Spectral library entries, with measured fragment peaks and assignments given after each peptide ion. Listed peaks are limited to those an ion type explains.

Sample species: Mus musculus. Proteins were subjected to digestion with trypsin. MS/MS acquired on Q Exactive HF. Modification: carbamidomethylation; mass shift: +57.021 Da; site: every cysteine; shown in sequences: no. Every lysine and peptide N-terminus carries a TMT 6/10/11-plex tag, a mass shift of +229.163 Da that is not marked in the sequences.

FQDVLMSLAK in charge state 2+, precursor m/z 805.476
104.053; 1 [immonium M]
120.081; 8 [immonium F]
230.171; 100 [intact tag]
244.094; 2 [int(QD)]
328.187; 2 [int(DVL)]
343.161; 4 [int(QDV)]
349.244; 14 [a(1)]
358.266; 2 [y(1)-H2O]
376.276; 32 [y(1)]
377.239; 21 [b(1)]
447.314; 21 [y(2)]
477.304; 4 [a(2)]
505.299; 10 [b(2)]
560.396; 9 [y(3)]
603.298; 2 [b(3)-NH3]
620.326; 81 [b(3)]
647.430; 23 [y(4)]
691.400; 4 [a(4)]
719.395; 34 [b(4)]
778.472; 14 [y(5)]
832.479; 25 [b(5)]
891.557; 11 [y(6)]
963.521; 14 [b(6)]
990.624; 9 [y(7)]
1022.555; 2 [a(7)]
1032.538; 7 [b(7)-H2O]
1050.551; 8 [b(7)]
1105.653; 4 [y(8)]
1145.615; 4 [b(8)-H2O]
1234.683; 2 [b(9)]
Est. probability: 0.99

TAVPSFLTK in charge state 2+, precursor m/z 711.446
120.081; 10 [immonium F]
185.092; 2 [int(PS)]
230.170; 100 [intact tag]
303.223; 9 [a(1)]
331.218; 23 [b(1)]
332.161; 5 [int(PSF)]
374.260; 13 [a(2)]
376.276; 27 [y(1)]
384.244; 5 [b(2)-H2O]
402.255; 64 [b(2)]
473.329; 19 [a(3)]
477.324; 19 [y(2)]
501.324; 36 [b(3)]
590.407; 9 [y(3)]
685.409; 3 [b(5)]
737.475; 7 [y(4)]
824.509; 3 [y(5)]
903.550; 5 [y(6)-H2O]
921.562; 36 [y(6)]
Est. probability: 0.99